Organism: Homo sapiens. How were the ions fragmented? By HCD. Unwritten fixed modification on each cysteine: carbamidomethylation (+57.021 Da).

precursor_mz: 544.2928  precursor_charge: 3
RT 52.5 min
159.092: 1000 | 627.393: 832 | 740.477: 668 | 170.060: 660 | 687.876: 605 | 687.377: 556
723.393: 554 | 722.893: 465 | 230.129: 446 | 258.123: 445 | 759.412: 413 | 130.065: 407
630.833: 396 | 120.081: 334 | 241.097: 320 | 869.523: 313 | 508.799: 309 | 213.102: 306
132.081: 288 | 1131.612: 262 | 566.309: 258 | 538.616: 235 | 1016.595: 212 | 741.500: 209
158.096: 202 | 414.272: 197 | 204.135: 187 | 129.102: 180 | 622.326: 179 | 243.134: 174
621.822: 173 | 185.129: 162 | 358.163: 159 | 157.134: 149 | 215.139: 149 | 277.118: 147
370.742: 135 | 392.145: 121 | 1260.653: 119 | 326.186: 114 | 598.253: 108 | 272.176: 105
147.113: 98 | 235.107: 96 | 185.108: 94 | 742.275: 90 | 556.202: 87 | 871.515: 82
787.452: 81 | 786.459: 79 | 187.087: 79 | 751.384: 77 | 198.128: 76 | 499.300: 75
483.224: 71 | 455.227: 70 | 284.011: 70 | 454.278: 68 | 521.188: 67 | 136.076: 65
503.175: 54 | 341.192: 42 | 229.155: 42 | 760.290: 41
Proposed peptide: WALEDFEIGRPLGK (prob. 0.99)
Chemical formula: C76H115N19O21; Calculated monoisotopic mass: 1629.8515 Da; Mass error: +3.1 ppm; Explained intensity: 69%; Bond coverage: 11 of 13; Protein's organism: Homo sapiens; Measured neutral mass: 1629.857 Da
Peak identities: 120.081: immonium F, 129.102: y1-H2O, 147.113: y1, 157.134: int(AL-CO), 159.092: immonium W, 185.129: int(AL), 204.135: y2, 215.139: int(LE-CO), 230.129: a2, 243.134: int(LE), 258.123: b2, 277.118: int(FE), 358.163: int(LED), 370.742: y7++, 392.145: int(EDF), 414.272: y4, 508.799: y9++, 521.188: int(EDFE), 538.616: precursor-NH3+++, 566.309: y10++, 621.822: y11-H2O++, 622.326: y11-NH3++, 627.393: y6, 630.833: y11++, 687.377: y12++, 687.876: y12++ M+1, 722.893: y13++, 723.393: y13++ M+1, 740.477: y7, 869.523: y8, 1016.595: y9, 1131.612: y10, 1260.653: y11